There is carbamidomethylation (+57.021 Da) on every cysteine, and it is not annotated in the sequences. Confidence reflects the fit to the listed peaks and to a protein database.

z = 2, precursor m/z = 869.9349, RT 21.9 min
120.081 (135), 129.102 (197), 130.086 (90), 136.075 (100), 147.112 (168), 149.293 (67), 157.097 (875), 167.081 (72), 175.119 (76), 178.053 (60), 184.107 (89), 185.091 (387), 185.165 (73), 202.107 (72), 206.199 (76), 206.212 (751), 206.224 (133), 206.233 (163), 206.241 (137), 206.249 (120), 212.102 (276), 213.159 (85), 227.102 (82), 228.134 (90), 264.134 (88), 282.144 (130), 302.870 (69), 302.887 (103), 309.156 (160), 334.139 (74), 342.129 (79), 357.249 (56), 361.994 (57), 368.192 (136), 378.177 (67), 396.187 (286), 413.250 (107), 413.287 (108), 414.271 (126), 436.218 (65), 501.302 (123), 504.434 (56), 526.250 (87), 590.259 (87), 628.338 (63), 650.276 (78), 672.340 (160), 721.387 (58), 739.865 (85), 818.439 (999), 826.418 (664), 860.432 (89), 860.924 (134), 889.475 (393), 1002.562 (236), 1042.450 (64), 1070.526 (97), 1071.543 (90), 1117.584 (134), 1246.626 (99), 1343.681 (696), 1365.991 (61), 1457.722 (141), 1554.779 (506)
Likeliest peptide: SPPNPEN(+0.98)IAPGYSGPLK
How sure: 0.99
Other possibilities: n/a
Molecular formula: C78H119N19O26
Theoretical neutral mass: 1737.8574 Da
Precursor mass error: -1.2 ppm
Share of listed intensity explained: 71%
Bonds covered: 14 of 16
Protein: Myozenin-2 (Myoz2, Q9JJW5)
Position in protein: 116-132
Taxon: Mus musculus
Measured neutral mass: 1737.855 Da
Order not fixed by the main ion series: G11-Y12, P15-L16
Fragment annotation: y8 818.44; a2 157.10; y13 1343.68; y16^2 826.42; y15 1554.78; y9 889.48; b2 185.09; b4 396.19; int PN 212.10; y10 1002.56; y1-H2O 129.10; y1 147.11; y13^2 672.34; int PPN 309.16; y14 1457.72; a4 368.19; y11 1117.58; prec-H2O^2 860.92; b3 282.14; y4 414.27; y5 501.30; imm Y 136.08; y12 1246.63; y1-NH3 130.09; int PN-CO 184.11; b3-H2O 264.13; int PEN(+0.98)IA 526.25; int PE 227.10; int PEN(+0.98) 342.13; int PPNPEN(+0.98) 650.28; b2-H2O 167.08; b4-H2O 378.18; y7 721.39; y3 357.25

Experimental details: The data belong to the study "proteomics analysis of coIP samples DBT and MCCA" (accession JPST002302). organism=Mus musculus. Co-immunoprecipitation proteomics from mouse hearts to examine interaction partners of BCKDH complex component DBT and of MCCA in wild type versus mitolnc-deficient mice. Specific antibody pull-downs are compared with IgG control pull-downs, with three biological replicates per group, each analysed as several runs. Recorded for this sample: genotype: wild type; treatment: anti-MCCA antibody pull-down. The protease here was trypsin. Fragmentation was carried out by HCD, with Q Exactive as the instrument.